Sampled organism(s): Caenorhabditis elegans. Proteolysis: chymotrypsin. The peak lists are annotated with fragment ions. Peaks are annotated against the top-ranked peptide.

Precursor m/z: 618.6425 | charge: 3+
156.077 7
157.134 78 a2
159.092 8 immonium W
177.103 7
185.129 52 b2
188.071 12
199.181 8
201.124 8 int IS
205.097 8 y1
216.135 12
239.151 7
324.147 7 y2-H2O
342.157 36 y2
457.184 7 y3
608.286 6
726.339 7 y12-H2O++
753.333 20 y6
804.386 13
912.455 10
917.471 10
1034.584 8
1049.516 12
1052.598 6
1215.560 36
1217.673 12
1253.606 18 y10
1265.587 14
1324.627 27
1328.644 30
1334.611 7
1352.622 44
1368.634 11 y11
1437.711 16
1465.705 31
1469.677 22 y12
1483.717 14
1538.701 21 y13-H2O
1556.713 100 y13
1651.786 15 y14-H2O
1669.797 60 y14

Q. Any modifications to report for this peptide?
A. No reportable modification.

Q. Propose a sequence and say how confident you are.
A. ALISTDSERKPQADHW (confident, 99%)